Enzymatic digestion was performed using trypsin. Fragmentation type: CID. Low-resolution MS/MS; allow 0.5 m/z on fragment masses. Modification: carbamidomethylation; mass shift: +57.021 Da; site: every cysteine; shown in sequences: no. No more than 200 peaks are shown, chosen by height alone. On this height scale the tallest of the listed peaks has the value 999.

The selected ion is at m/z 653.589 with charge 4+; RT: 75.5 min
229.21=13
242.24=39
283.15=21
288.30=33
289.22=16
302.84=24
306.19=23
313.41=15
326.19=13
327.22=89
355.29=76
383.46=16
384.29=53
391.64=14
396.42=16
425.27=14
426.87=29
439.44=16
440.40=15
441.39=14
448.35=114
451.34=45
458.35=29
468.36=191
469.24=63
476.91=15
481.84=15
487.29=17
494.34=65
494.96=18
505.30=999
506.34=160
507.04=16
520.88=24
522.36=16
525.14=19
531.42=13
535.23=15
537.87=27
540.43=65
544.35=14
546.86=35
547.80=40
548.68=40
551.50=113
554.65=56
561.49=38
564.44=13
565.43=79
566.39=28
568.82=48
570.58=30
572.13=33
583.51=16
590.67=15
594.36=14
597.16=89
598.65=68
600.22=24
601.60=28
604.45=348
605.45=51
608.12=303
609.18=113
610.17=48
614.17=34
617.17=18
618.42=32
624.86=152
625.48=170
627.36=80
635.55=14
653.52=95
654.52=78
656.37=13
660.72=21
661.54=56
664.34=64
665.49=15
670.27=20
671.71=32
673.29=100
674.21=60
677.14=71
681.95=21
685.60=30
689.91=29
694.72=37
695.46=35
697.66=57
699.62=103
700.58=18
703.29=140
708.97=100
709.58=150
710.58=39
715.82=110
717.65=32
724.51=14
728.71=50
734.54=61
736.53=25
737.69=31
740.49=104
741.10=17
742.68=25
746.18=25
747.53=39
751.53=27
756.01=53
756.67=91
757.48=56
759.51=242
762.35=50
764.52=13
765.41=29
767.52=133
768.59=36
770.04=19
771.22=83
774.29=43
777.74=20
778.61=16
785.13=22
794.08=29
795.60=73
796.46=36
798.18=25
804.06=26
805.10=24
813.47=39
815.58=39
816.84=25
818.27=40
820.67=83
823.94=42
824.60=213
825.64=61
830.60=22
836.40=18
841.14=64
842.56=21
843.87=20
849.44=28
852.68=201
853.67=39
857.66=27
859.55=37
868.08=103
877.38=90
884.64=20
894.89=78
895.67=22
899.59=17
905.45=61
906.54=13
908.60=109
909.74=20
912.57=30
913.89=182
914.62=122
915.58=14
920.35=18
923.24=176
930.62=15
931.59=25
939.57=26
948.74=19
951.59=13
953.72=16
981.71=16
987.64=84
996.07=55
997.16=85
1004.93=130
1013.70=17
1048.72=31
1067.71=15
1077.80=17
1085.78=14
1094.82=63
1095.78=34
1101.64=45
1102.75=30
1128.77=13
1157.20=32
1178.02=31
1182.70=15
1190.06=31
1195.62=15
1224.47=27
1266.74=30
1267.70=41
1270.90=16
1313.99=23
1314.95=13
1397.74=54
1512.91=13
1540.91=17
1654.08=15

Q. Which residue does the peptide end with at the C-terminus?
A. R, arginine.

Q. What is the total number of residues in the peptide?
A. Residues: 23.

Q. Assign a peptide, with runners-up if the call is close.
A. AGLILPTELWTAMLNYGYVGCIR - 99%

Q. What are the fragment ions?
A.
288.30	y2
448.35	y3
505.30	y4
604.45	y5
767.52	y6
824.60	y7
987.64	y8
1101.64	y9
551.50	y9++
608.12	y10++
673.29	y11++
708.97	y12++
759.51	y13++
852.68	y14++
242.24	b3
355.29	b4
468.36	b5
565.43	b6
795.60	b8
908.60	b9
1094.82	b10
1266.74	b12
699.62	b13++
923.24	b17++
1004.93	b18++
624.86	b12-H2O++
469.24	b5 M+1
506.34	y4 M+1
566.39	b6 M+1
605.45	y5 M+1
768.59	y6 M+1
796.46	b8 M+1
825.64	y7 M+1
909.74	b9 M+1
1095.78	b10 M+1
1102.75	y9 M+1

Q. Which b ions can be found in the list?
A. b3, b4, b5, b6, b8, b9, b10, b12, b13, b17 and b18.

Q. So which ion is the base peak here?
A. At m/z 505.30: y4, corresponding to the last 4 residues (GCIR), charge 1+.

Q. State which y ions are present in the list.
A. y2, y3, y4, y5, y6, y7, y8, y9, y10, y11, y12, y13 and y14.